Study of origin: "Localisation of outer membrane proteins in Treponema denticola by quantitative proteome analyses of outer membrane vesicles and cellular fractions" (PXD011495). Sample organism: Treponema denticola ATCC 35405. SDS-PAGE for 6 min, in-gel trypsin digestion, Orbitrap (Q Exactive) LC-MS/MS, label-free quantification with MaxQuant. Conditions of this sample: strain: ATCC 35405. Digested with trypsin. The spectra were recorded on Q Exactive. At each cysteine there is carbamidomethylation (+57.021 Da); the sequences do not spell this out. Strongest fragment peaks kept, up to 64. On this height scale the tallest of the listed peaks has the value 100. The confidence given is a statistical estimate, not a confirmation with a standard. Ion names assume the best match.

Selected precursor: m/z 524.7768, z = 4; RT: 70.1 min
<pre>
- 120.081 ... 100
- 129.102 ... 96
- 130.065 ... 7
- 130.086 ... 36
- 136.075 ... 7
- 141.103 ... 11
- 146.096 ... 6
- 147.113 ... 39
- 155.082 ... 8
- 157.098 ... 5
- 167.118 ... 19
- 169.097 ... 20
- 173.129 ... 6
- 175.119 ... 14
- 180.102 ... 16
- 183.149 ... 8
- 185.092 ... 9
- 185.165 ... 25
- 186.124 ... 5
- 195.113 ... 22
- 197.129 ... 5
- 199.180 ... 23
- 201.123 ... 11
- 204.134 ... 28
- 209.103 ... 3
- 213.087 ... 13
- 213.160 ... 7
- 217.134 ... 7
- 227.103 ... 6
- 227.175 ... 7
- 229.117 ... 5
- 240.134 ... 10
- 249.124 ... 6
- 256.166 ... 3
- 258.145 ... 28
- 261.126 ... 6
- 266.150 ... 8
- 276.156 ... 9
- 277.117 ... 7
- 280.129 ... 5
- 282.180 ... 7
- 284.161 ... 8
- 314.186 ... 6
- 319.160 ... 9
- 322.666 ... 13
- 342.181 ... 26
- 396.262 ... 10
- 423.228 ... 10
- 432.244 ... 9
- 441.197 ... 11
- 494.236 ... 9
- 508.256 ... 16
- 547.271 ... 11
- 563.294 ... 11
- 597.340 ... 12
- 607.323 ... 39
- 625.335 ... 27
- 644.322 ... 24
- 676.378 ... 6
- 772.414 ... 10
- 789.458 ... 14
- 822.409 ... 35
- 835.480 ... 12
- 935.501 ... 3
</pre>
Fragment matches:
120.081	immonium F
129.102	y1-H2O
130.086	y1-NH3
147.113	y1
186.124	y2-H2O
204.134	y2
282.180	int(PAI)
319.160	y3
322.666	y6²⁺
396.262	b4
432.244	y4
441.197	int(PDLD)
547.271	y5
644.322	y6
First choice: KVPAIGFIAHMDTAPDLDGK, probability 90%
Mods: none; Calculated monoisotopic mass: 2095.0772 Da; Precursor error: +0.4 ppm; Bonds covered: 7 of 19; From protein: Peptidase T (pepT, Q73P74); Protein's organism: Treponema denticola; Stretches of unproven order: K1-A4, I5-A14